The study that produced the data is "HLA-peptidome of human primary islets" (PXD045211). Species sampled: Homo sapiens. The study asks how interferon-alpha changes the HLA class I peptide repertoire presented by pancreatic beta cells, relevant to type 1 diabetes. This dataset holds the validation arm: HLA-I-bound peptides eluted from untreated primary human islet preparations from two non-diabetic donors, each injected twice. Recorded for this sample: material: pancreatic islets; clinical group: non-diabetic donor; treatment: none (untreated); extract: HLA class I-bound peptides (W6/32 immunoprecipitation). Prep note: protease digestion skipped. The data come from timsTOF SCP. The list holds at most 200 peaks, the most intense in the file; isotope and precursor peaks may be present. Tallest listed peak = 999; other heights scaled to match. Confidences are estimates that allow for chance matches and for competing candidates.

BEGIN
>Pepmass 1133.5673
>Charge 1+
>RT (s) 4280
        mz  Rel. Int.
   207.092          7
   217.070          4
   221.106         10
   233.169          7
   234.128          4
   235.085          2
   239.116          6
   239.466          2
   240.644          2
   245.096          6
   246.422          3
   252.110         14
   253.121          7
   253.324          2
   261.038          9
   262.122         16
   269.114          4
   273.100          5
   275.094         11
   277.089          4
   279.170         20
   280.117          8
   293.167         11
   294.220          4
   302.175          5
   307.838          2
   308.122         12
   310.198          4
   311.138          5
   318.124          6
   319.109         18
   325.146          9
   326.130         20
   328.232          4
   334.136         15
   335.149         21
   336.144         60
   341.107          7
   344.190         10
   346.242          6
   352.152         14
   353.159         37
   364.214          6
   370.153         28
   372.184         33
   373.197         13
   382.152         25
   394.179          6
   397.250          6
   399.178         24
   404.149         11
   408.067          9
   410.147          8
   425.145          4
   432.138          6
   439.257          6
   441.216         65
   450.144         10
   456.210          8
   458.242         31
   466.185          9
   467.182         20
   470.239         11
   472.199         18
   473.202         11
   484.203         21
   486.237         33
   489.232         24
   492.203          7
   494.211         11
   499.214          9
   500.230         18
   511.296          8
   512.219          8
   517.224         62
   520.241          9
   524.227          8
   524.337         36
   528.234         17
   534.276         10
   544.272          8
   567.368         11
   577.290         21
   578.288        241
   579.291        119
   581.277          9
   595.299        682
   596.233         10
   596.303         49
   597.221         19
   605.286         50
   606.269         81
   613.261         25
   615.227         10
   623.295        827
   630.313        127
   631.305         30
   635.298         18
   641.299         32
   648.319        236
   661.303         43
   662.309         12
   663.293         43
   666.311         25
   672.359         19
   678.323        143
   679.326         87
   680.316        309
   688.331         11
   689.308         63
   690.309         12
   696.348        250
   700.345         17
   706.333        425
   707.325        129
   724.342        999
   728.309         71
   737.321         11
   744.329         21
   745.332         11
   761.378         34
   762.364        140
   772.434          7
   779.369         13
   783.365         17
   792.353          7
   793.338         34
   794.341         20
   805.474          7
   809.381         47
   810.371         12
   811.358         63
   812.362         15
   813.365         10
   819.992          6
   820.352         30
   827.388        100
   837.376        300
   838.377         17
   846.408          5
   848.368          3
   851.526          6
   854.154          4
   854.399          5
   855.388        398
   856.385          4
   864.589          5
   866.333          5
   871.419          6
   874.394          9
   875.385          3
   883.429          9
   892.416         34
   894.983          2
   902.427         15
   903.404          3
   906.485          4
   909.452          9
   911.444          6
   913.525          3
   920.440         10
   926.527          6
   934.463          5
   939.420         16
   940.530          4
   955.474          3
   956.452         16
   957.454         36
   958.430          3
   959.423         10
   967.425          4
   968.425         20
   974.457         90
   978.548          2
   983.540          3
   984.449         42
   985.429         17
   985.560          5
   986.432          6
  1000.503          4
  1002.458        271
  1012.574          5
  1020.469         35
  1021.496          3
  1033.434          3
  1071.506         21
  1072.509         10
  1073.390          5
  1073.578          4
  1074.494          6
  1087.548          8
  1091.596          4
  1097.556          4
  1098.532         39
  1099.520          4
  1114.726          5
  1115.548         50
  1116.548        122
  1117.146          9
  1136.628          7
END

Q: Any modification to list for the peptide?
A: Reportable modification: yes; cyclisation to pyroglutamate on the N-terminus.

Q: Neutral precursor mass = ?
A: It is 1132.560 Da, since (m/z − 1.00728) × 1 gives that value.

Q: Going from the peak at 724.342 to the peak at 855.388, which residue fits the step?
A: The interval measures 131.046 and matches methionine (M), residue mass 131.040.

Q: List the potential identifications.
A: [-17.0265]-QLFNHTMFI
P(correct): 99%
Other candidates: none

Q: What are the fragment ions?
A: 221.106 (HT-H2O internal), 234.128 (FN-CO internal), 239.116 (HT internal), 252.110 (NH internal), 262.122 (FN internal), 279.170 (y2), 335.149 (NHT-H2O internal), 353.159 (NHT internal), 370.153 (HTM internal), 399.178 (FNH internal), 458.242 (a4), 484.203 (NHTM internal), 486.237 (b4), 500.230 (FNHT internal), 517.224 (HTMF internal), 595.299 (a5), 596.303 (a5 13C), 605.286 (b5-H2O), 606.269 (b5-NH3), 623.295 (b5), 630.313 (y5-H2O), 648.319 (y5), 696.348 (a6), 706.333 (b6-H2O), 707.325 (b6-NH3), 724.342 (b6), 762.364 (y6), 827.388 (a7), 837.376 (b7-H2O), 838.377 (b7-H2O 13C), 855.388 (b7), 856.385 (b7 13C), 892.416 (y7-NH3), 974.457 (a8), 984.449 (b8-H2O), 985.429 (b8-NH3), 986.432 (b8-NH3 13C), 1002.458 (b8), 1115.548 (parent-H2O)

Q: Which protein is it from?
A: Myosin-10 (MYH10, P35580), residues 485 to 493; number of other genes with the same peptide: 2.